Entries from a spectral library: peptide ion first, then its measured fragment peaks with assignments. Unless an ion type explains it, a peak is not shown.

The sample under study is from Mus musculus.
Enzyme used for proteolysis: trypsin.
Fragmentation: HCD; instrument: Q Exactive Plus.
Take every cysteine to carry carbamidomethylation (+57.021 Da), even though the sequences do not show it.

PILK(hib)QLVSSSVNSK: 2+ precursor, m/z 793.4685
101.071 <64> (immonium Q)
129.103 <320> (y1-H2O)
130.087 <88> (y1-NH3)
147.113 <214> (y1)
183.150 <1000> (a2)
211.145 <884> (b2)
234.145 <234> (y2)
242.151 <73> (int QL)
300.229 <68> (int LK(hib)-CO)
324.229 <270> (b3)
328.224 <219> (int LK(hib))
331.162 <93> (y3-NH3)
343.201 <198> (int K(hib)Q)
348.189 <331> (y3)
447.257 <119> (y4)
456.284 <239> (int LK(hib)Q)
510.369 <80> (a4)
534.290 <99> (y5)
538.363 <231> (b4)
621.319 <142> (y6)
666.422 <152> (b5)
708.355 <408> (y7)
779.508 <109> (b6)
807.427 <262> (y8)
920.517 <346> (y9)
1031.545 <176> (y10-NH3)
1048.567 <191> (y10)
1262.698 <177> (y11)
1375.790 <119> (y12)
1376.782 <141> (y12 iso1)
Certainty: probable

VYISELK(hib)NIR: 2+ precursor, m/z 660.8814
102.055 <24> (immonium E)
136.076 <703> (immonium Y)
173.129 <55> (int IS-CO)
175.119 <142> (y1)
183.114 <32> (int IS-H2O)
199.071 <25> (int SE-H2O)
201.124 <51> (int IS)
217.083 <52> (int SE)
235.145 <736> (a2)
249.161 <81> (int YI-CO)
263.140 <408> (b2)
277.157 <46> (int YI)
288.203 <27> (y2)
329.184 <37> (int K(hib)N)
376.226 <24> (b3)
402.249 <63> (y3)
442.268 <27> (int LK(hib)N)
599.354 <28> (y4-NH3)
616.380 <129> (y4)
729.463 <227> (y5)
858.509 <158> (y6)
927.534 <55> (y7-H2O)
928.524 <45> (y7-NH3)
945.540 <1000> (y7)
1040.606 <51> (y8-H2O)
1058.627 <643> (y8)
1221.681 <67> (y9)
Certainty: probable

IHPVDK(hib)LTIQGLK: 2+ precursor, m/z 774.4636
110.072 <385> (immonium H)
129.103 <73> (y1-H2O)
130.086 <48> (y1-NH3)
147.113 <98> (y1)
169.134 <166> (int PV-CO)
197.129 <46> (int PV)
223.156 <327> (a2)
242.150 <21> (int IQ)
251.151 <1000> (b2)
260.198 <33> (y2)
299.174 <39> (int IQG)
312.156 <109> (int PVD)
317.219 <81> (y3)
328.224 <22> (int K(hib)L)
330.167 <64> (int DK(hib))
348.205 <21> (b3)
427.268 <42> (y4-H2O)
428.252 <70> (y4-NH3)
443.251 <62> (int DK(hib)L)
445.279 <134> (y4)
526.289 <245> (int PVDK(hib))
544.301 <31> (int DK(hib)LT)
558.365 <100> (y5)
639.373 <181> (int PVDK(hib)L)
649.391 <89> (y11++)
659.412 <184> (y6)
708.918 <87> (y12-H2O++)
717.927 <48> (y12++)
740.419 <93> (int PVDK(hib)LT)
772.497 <96> (y7)
776.439 <23> (b6)
972.557 <31> (b8-H2O)
986.632 <89> (y8)
990.563 <24> (b8)
1101.656 <184> (y9)
1200.731 <52> (y10)
1279.771 <34> (y11-H2O)
1280.753 <36> (y11-NH3)
1297.778 <568> (y11)
Certainty: probable